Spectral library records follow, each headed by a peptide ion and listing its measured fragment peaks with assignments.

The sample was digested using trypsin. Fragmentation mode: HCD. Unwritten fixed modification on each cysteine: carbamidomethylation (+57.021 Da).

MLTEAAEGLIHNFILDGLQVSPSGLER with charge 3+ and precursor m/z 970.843
215.139 5 internal LT
217.081 7
217.137 40 a2
228.134 5 internal QV
231.098 9 internal TE
242.150 7 internal LQ
245.132 22 b2
286.141 9 internal LDG
299.173 5 internal GLQ
302.135 8 internal TEA
328.169 6 b3-H2O
331.124 7
346.180 8 b3
512.262 5 internal IHNF
528.253 6 b5-H2O
546.262 7 b5
561.301 8 y5
599.288 5 b6-H2O
641.326 10 y6-NH3
658.352 47 y6
700.356 6
700.858 7
705.349 6 b13-H2O^2
714.352 9 b13^2
727.373 5 y7-H2O
737.297 5
745.385 100 y7
770.899 5 b14^2
844.454 69 y8
882.461 5
890.485 5
891.468 5
894.496 7
913.471 6 b17^2
924.502 6
954.496 9 y9-H2O
955.484 13 y9-NH3
958.451 5
972.513 44 y9
1019.521 8
1083.591 5
1085.585 6 y10
1142.025 5
1142.620 30 y11
1183.128 8 y22^2
1183.591 10
1218.672 5
1219.152 8
1257.639 25 y12
1280.642 5 b12
1283.665 8
1296.678 7
1333.698 7 y25^2
1359.552 5
1370.732 21 y13
1427.710 6 b13
1428.695 6
1473.619 7
1540.804 10 b14
1541.779 10
1631.899 7
1745.928 7
1826.915 7
1882.030 6
Estimated confidence: high

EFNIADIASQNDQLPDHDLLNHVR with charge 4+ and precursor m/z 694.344
200.140 23 internal NI-CO
201.124 29 internal DI-CO
215.140 7
216.098 17 internal SQ
226.083 7
228.135 14 internal NI
229.119 11 internal DI
231.113 37
244.093 11 internal DQ
249.124 36 a2
259.108 24 b2-H2O
272.175 8
277.118 15 b2
300.153 24 internal IAD
341.108 9
358.137 27 internal QND
371.194 9 internal ADIA
373.151 66 b3-H2O
391.162 28 b3
411.246 12 y3
414.198 10 internal NIAD
441.217 13
458.240 28
465.173 8 internal PDHD
486.238 21 b4-H2O
502.271 31 y8^2
504.245 10 b4
525.291 20 y4
538.778 11
557.275 8 b5-H2O
578.256 7 internal PDHDL
599.306 16 y10-H2O^2
608.316 64 y10^2
638.377 12 y5
664.859 20 y11^2
685.859 10
690.307 19 b6
691.323 9
718.414 14
720.376 20 y12-NH3^2
728.885 8 y12^2
751.460 30 y6
786.397 20 y13^2
803.397 7 b7
805.376 10
834.908 8 y14-NH3^2
843.423 31 y14^2
846.453 9
847.455 22
866.487 21 y7
898.937 16 y15-NH3^2
942.458 17 y16-NH3^2
950.967 34 y16^2
977.974 12 y17-NH3^2
978.485 22
986.490 25 y17^2
1003.545 33 y8
1019.489 16
1075.546 15
1118.571 7 y9
1147.574 10
1198.604 10 y10-NH3
1215.624 100 y10
1328.709 8 y11
Estimated confidence: high